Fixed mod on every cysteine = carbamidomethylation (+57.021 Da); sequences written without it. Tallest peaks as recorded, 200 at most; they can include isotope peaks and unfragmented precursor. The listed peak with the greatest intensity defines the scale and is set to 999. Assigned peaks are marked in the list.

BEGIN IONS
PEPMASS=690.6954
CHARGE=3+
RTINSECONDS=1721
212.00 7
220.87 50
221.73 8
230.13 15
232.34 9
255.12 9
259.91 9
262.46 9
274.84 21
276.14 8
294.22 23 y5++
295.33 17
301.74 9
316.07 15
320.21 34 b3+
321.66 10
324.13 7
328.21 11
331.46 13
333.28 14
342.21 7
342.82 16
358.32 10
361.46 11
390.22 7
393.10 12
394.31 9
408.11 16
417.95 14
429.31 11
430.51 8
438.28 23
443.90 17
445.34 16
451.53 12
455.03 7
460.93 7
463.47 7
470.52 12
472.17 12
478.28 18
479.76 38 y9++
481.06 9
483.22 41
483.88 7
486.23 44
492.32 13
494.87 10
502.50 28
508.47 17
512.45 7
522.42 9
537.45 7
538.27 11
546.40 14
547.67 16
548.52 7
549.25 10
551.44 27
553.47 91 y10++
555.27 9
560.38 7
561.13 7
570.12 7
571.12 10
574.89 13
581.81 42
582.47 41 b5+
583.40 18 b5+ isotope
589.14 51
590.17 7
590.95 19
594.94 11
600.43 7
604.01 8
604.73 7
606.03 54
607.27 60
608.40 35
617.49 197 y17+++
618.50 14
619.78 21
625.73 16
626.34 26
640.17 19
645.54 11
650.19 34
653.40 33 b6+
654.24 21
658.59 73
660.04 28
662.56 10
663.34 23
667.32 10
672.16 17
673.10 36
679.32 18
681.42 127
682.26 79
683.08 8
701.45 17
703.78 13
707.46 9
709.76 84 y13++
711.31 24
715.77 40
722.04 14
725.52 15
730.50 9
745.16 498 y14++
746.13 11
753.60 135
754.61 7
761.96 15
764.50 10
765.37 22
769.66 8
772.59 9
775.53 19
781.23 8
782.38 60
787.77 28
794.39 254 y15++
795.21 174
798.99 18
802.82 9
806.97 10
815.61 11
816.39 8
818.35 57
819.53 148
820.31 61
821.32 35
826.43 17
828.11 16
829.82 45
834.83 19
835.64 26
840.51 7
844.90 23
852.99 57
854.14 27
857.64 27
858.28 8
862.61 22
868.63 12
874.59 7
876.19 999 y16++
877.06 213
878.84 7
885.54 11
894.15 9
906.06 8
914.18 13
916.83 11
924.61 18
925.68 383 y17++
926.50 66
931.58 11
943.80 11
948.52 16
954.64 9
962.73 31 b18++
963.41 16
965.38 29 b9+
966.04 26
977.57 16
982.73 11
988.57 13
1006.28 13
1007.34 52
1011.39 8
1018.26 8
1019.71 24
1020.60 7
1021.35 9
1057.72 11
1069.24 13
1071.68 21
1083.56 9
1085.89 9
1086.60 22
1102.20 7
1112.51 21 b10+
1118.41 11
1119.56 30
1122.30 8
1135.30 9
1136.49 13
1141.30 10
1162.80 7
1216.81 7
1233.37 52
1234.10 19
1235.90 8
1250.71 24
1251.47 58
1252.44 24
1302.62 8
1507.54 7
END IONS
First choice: GYVYVAQIAM(ox)GADKNQVVK, probability 0.99
Modifications: oxidation on M10 | Precursor error: +1.4 ppm | Intensity explained: 41% | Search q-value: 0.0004 | Protein match: Pyruvate:ferredoxin oxidoreductase (nifJ_3, A0A136WEC6) | Residues: 1039-1057 | Species: Anaerotignum neopropionicum | Order taken from the database: G1-Y2, Q7-A9, G11-K14, N15-V18

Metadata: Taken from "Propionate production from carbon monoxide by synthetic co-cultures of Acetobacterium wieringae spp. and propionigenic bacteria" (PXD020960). Species listed for the study: Acetobacterium wieringae and Anaerotignum neopropionicum DSM 3847. Recorded for this sample: strain: Acetobacterium wieringae strain JM + Anaerotignum neopropionicum DSM 3847; material: cell pellet; treatment: carbon monoxide with 20 mM acetate; medium: basal medium with 1 mM formate, 0.1 g/L yeast extract, 20 mM acetate, CO/N2/CO2 (50:30:20) headspace; time: day 15; extract: SDS lysate, in-gel trypsin digest; fraction: gel slice 1. Proteins were cut into peptides with trypsin. Recorded with CID fragmentation (instrument: LTQ Orbitrap). Fragments were measured at unit resolution, so match them within 0.5 m/z.